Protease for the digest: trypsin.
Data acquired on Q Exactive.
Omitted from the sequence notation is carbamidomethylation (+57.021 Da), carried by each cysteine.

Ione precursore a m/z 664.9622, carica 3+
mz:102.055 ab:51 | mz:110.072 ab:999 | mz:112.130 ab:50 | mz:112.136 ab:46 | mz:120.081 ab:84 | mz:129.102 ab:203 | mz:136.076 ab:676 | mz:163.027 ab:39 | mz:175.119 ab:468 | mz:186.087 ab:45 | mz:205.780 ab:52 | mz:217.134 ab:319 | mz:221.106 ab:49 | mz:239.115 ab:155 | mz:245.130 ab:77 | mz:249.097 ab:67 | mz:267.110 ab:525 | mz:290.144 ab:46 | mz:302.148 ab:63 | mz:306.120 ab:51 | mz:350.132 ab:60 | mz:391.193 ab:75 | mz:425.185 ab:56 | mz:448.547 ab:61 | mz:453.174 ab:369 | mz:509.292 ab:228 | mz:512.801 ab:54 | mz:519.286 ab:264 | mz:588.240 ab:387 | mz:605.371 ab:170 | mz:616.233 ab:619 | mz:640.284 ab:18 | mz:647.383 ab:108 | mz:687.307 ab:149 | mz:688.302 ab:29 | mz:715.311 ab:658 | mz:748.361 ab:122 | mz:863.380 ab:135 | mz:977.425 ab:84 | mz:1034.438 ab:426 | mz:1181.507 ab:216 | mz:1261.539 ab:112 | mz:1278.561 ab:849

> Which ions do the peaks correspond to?
- y1 +R, 175.119
- y2 +D, 290.144
- y3 +T, 391.193
- y4 +K, 519.286
- y6 +ND, 748.361
- y7 +D, 863.380
- y8 +N, 977.425
- y9 +G, 1034.438
- y10 +F, 1181.507
- y11 +P, 1278.561
- b2 +HE, 267.110
- b4 +GE, 453.174
- b5 +Y, 616.233
- b6 +V, 715.311
- y11-NH3, 1261.539
- b2-H2O, 249.097
- b3-H2O, 306.120
- a2, 239.115
- a5, 588.240
- a6, 687.307
- internal PFG, 302.148
- internal GEY, 350.132
- immonium E, 102.055
- immonium H, 110.072
- immonium F, 120.081
- immonium Y, 136.076

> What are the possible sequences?
HEGEYVPFGNDNDKTDR (99%)

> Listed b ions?
b2, b4, b5 and b6.

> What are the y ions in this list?
y1, y2, y3, y4, y6, y7, y8, y9, y10 and y11.

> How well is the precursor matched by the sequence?
Error in ppm: +1.9 (calculated m/z 664.9609).